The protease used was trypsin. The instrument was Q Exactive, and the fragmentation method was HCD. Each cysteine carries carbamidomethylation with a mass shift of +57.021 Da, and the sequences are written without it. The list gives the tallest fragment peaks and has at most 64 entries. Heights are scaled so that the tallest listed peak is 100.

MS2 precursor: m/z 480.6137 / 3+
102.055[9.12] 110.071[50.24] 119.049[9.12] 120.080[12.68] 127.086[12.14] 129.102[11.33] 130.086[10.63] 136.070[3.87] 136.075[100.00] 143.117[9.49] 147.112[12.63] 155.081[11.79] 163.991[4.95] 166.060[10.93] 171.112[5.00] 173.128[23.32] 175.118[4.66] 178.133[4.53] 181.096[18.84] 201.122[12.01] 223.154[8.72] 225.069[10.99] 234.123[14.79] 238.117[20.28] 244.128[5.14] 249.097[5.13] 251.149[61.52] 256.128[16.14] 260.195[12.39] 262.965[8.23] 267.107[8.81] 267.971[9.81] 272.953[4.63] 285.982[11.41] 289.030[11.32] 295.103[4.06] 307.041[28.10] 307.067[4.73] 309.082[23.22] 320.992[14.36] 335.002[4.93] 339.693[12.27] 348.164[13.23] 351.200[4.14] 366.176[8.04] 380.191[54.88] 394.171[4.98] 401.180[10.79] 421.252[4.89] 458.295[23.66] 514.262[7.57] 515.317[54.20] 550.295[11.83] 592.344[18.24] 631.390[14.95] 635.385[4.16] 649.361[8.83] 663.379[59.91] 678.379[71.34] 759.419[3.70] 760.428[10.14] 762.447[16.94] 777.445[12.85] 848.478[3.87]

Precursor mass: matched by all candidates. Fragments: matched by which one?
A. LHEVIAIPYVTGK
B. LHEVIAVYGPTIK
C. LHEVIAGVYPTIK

LHEVIAVYGPTIK, choice B. b and y ions that find a matching peak: 7 for A, 13 for B and 9 for C.

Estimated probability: 99%
Fragment matches: 147.112: y1, 260.195: y2, 458.295: y4, 515.317: y5, 678.379: y6, 339.693: y6++, 777.445: y7, 848.478: y8, 251.149: b2, 380.191: b3, 592.344: b5, 663.379: b6, 762.447: b7, 129.102: y1-H2O, 130.086: y1-NH3, 223.154: a2, 635.385: a6, 127.086: internal GP-CO, 143.117: internal AV-CO, 155.081: internal GP, 171.112: internal AV, 238.117: internal GPT-H2O, 249.097: internal HE-H2O, 256.128: internal GPT, 267.107: internal HE, 348.164: internal HEV-H2O, 366.176: internal HEV, 102.055: E immonium, 110.071: H immonium, 136.075: Y immonium